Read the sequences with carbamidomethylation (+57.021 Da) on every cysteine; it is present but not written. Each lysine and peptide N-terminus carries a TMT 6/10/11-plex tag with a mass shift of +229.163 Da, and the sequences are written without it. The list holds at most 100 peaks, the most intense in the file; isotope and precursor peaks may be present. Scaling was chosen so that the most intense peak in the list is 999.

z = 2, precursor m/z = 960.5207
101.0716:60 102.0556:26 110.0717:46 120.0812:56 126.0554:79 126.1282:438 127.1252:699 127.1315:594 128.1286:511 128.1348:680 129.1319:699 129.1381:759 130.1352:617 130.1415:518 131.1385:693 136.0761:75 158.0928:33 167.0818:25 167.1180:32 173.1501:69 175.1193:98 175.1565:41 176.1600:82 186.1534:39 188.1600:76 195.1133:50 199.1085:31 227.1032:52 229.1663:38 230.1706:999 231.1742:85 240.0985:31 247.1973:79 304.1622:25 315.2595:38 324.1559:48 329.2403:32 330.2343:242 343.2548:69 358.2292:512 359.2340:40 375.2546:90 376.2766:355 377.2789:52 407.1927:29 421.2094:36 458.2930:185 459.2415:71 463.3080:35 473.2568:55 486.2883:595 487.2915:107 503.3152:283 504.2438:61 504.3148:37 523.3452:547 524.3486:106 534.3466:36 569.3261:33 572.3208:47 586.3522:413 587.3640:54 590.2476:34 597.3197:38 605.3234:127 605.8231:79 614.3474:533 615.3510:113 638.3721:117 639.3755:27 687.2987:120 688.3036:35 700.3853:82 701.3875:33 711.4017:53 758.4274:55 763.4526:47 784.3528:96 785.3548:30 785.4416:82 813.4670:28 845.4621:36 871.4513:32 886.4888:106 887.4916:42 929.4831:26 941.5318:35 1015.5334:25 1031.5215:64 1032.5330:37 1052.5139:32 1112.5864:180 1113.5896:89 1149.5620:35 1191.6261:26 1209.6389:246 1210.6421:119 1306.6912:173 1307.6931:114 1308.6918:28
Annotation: 376.2766 -> y1 +K; 523.3452 -> y2 +F; 638.3721 -> y3 +D; 785.4416 -> y4 +F; 886.4888 -> y5 +T; 1015.5334 -> y6 +E; 1112.5864 -> y7 +P; 1209.6389 -> y8 +P; 605.3234 -> y8 2+; 1306.6912 -> y9 +P; 358.2292 -> b1 +Q; 486.2883 -> b2 +Q; 614.3474 -> b3 +Q; 711.4017 -> b4 +P; 1191.6261 -> y8-H2O; 597.3197 -> b3-NH3; 330.2343 -> a1; 458.2930 -> a2; 586.3522 -> a3; 167.1180 -> int. PP-CO; 195.1133 -> int. PP; 199.1085 -> int. PE-CO; 227.1032 -> int. PE; 324.1559 -> int. PPE; 421.2094 -> int. PPPE; 590.2476 -> int. PETFD; 687.2987 -> int. PPETFD; 101.0716 -> imm Q; 102.0556 -> imm E; 120.0812 -> imm F; 230.1706 -> intact tag; 126.1282 -> tag reporter; 127.1252 -> tag reporter; 127.1315 -> tag reporter; 128.1286 -> tag reporter; 128.1348 -> tag reporter; 129.1319 -> tag reporter; 129.1381 -> tag reporter; 130.1352 -> tag reporter; 130.1415 -> tag reporter; 131.1385 -> tag reporter; 231.1742 -> intact tag 13C; 359.2340 -> b1 13C; 377.2789 -> y1 13C; 487.2915 -> b2 13C; 524.3486 -> y2 13C; 605.8231 -> y8 2+ 13C; 615.3510 -> b3 13C; 639.3755 -> y3 13C; 688.3036 -> int. PPETFD 13C; 887.4916 -> y5 13C; 1113.5896 -> y7 13C; 1210.6421 -> y8 13C; 1307.6931 -> y9 13C; 1308.6918 -> y9 13C2
Potential peptides:
- QQQPPPETFDFK	high
Mods: only the fixed ones
Formula: C83[13C]8H136N18[15N]2O25
Theoretical neutral mass: 1919.0195 Da
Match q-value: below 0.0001
Taxon: Mus musculus
Stretches of unproven order: none
Apparently also in the isolation window: VSINDSGEYTCM(ox)AENSIGTAASK, 3+, precursor 960.47. Ions: 463.3080 -> y2; 534.3466 -> y3; 758.4274 -> b5; 763.4526 -> y6; 845.4621 -> b6; 1031.5215 -> b8

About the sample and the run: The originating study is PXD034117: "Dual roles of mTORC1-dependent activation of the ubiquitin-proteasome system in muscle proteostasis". The sample material stems from Mus musculus. The protein sample was treated with trypsin for digestion. Measured on Q Exactive HF.